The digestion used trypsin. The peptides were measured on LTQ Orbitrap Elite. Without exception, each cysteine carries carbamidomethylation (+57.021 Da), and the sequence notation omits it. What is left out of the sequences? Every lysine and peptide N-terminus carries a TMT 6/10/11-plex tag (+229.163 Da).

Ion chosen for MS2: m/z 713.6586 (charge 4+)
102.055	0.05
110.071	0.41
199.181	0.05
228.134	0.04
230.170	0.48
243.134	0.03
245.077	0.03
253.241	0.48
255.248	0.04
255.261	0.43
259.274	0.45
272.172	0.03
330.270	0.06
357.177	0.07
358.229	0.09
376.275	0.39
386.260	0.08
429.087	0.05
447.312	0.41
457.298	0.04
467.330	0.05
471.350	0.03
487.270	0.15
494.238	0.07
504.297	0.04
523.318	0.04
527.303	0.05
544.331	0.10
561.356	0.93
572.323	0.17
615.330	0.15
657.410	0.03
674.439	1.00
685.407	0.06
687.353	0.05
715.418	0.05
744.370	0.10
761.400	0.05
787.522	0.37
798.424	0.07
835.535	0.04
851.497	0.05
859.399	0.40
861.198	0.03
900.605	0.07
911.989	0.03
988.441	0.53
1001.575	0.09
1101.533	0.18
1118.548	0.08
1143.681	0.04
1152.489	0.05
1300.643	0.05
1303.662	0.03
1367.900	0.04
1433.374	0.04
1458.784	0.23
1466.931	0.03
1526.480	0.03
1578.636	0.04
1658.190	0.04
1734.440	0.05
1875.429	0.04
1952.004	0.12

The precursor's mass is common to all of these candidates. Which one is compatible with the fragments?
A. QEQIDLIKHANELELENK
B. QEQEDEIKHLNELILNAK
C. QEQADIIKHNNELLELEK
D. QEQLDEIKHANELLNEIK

(B)
Matched ions (b and y): 4 for A, 17 for B, 4 for C and 6 for D.

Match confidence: very strong, 99%
Fragment assignments:
ion	m/z
imm E	102.055
imm H	110.071
int. LN	228.134
intact tag	230.170
int. EI	243.134
int. ED	245.077
int. LNE	357.177
b1	358.229
y1	376.275
y2	447.312
int. IK	471.350
b2	487.270
int. HLNE	494.238
y3-NH3	544.331
y3	561.356
b3	615.330
y4-NH3	657.410
y4	674.439
int. DEIK	715.418
b4	744.370
y5	787.522
b9++	798.424
b5	859.399
y6	900.605
b11++	911.989
b6	988.441
b7	1101.533
b8	1458.784
b12	1952.004